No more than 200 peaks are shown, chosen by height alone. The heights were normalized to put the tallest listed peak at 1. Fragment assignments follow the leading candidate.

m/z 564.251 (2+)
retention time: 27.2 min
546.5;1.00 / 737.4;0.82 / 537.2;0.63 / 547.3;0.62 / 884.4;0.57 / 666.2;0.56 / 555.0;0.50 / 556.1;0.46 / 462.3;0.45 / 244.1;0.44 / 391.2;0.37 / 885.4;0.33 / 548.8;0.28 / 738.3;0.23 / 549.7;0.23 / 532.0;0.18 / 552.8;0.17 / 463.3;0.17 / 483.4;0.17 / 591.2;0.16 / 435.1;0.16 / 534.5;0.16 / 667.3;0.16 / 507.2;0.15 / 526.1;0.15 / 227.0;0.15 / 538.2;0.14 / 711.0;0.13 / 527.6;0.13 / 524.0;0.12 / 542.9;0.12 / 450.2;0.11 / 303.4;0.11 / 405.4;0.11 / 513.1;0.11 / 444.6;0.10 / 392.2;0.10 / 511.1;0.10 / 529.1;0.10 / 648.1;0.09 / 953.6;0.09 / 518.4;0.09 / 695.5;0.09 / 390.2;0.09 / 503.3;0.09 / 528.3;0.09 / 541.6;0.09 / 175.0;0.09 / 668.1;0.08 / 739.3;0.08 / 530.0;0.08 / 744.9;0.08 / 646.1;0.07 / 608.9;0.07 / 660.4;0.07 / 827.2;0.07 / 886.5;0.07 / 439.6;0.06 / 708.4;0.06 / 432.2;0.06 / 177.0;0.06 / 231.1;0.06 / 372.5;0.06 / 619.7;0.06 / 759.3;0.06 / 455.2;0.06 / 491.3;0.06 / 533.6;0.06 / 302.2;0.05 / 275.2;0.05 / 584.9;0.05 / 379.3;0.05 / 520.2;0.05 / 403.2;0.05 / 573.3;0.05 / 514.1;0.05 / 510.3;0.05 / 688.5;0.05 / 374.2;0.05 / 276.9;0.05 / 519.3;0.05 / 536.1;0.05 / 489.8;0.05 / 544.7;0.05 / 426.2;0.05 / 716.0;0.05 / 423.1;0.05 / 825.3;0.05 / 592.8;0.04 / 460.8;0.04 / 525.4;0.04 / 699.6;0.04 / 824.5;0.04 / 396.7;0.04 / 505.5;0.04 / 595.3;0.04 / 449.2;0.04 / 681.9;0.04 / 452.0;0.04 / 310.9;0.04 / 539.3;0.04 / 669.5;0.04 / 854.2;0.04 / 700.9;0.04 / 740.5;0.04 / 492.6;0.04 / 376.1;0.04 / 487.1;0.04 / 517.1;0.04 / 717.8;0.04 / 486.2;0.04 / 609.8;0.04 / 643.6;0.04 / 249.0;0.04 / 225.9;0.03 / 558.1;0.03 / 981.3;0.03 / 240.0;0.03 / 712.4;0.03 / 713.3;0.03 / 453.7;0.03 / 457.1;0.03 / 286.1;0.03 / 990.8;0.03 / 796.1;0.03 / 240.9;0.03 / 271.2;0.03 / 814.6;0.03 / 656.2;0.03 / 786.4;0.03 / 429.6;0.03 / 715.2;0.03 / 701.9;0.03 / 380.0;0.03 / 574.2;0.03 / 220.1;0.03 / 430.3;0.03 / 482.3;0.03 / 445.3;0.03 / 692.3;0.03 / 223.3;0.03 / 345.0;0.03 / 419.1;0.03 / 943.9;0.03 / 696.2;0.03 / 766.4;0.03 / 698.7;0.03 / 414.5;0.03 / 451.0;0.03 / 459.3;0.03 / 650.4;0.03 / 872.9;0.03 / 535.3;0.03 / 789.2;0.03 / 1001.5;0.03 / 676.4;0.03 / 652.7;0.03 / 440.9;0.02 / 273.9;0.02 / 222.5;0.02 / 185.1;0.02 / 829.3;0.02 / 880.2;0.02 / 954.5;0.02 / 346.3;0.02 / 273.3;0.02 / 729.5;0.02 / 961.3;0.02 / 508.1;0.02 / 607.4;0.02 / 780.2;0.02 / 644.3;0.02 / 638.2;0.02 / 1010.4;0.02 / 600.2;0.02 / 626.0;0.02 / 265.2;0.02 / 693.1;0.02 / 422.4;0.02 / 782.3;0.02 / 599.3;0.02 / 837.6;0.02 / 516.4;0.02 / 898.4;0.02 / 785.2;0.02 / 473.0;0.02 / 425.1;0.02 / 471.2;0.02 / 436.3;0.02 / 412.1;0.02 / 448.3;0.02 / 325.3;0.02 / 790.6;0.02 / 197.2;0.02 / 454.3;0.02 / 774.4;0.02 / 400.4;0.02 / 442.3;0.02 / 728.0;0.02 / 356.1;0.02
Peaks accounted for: 175.0 y1, 450.2 y3, 537.2 y4, 666.2 y5, 737.4 y6, 884.4 y7, 244.1 b2, 391.2 b3, 462.3 b4, 591.2 b5, 825.3 b7, 227.0 b2-NH3, 555.0 p-H2O 2+, 392.2 b3 M+1, 463.3 b4 M+1, 538.2 y4 M+1, 667.3 y5 M+1, 738.3 y6 M+1, 885.4 y7 M+1
Peptide matches: {"DQFAESM(ox)QR": "99%"}
Mods: oxidation on M7
Monoisotopic mass: 1126.4713 Da
Share of listed intensity explained: 35%
Residues the ladder does not order: D1-Q2

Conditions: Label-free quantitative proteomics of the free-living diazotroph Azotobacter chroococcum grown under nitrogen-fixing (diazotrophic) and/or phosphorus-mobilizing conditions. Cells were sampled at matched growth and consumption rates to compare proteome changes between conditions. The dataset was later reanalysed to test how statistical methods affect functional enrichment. Sample details: organism: Azotobacter chroococcum; strain: NCIMB 8003; material: cells. The peptides result from digestion with trypsin. Instrument: Orbitrap Fusion, CID. The fragment scans are low resolution (about ±0.5 m/z).